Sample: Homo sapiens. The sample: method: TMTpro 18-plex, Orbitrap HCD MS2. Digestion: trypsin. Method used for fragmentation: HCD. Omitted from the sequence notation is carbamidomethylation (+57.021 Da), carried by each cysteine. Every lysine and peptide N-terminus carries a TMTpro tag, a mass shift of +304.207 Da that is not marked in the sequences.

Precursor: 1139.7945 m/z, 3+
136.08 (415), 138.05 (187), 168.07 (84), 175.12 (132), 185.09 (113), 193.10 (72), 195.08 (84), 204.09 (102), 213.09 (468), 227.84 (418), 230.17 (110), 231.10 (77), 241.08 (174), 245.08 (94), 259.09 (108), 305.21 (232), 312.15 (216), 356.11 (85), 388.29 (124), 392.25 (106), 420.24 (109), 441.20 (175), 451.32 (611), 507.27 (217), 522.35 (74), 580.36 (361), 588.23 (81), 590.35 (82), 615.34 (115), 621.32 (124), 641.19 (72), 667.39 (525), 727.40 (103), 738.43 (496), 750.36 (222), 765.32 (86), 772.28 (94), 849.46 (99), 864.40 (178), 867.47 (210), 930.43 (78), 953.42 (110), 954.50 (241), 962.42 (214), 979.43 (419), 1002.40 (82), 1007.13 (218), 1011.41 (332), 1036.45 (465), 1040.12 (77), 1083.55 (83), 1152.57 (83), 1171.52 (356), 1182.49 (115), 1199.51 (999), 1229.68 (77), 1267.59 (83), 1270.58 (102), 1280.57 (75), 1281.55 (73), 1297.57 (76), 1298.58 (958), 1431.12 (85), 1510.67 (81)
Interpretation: SDNENDGYVPDVEM(ox)S(ph)DS(ph)ESEASEK (99%)
Modifications: oxidation on M14, phosphorylation on S15 and phosphorylation on S17
Elemental formula: C120[13C]14H209N29[15N]4O64P2S
Monoisotopic mass: 3416.3661 Da
Precursor mass error: -1.3 ppm
Cleavages seen: 17 of 23
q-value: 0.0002
Precursor neutral mass: 3416.362 Da
Stretches of unproven order: P10-D11, V12-S17
Peak annotations:
451.32,y1
580.36,y2
667.39,y3
738.43,y4
867.47,y5
954.50,y6
1083.55,y7
392.25,b1
507.27,b2
621.32,b3
750.36,b4
864.40,b5
979.43,b6
1036.45,b7
1199.51,b8
1298.58,b9
1510.67,b11
849.46,y5-18
1152.57,y8-98
1267.59,y9-98
1011.41,y15-98^2+
1182.49,b8-17
1280.57,b9-18
1281.55,b9-17
1171.52,a8
1270.58,a9
185.09,int(PD-28)
213.09,int(PD)
312.15,int(VPD)
441.20,int(PDVE)
588.23,int(PDVEM(ox))
136.08,immonium Y
305.21,cleaved tag